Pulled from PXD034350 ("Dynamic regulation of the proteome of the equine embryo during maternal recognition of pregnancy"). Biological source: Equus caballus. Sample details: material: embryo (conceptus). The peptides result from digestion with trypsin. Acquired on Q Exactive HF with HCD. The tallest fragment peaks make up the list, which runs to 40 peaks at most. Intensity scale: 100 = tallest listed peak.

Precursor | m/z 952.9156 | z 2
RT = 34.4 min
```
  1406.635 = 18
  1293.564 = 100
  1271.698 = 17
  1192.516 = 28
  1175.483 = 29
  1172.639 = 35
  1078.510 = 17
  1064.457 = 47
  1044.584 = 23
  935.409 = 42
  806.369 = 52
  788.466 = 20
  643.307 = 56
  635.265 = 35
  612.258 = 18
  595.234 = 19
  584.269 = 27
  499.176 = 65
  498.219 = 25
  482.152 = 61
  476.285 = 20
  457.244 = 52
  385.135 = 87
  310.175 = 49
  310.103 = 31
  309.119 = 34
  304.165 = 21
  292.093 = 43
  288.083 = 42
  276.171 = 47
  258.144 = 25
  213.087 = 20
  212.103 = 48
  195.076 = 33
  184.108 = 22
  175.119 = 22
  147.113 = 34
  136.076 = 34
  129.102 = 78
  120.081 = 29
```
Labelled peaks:
1293.56,y10
385.14,internal-PDD[+57.0215]
129.10,y1-H2O
499.18,b4
482.15,b4-NH3
643.31,y5
457.24,y3
806.37,y6
310.18,y2
212.10,b2
1064.46,y8
288.08,internal-DD[+57.0215]
935.41,y7
309.12,b3-H2O
147.11,y1
136.08,imm. Y
195.08,b2-NH3
310.10,b3-NH3
120.08,imm. F
1175.48,y9-NH3
1192.52,y9
584.27,a5
498.22,internal-PDD[+57.0215]I
184.11,a2
213.09,internal-PD
595.23,b5-NH3
612.26,b5
1406.64,y11
Peptide: NPDD[+57.0215]ITQEEYGEFYK
Reliability: more likely than not, 70%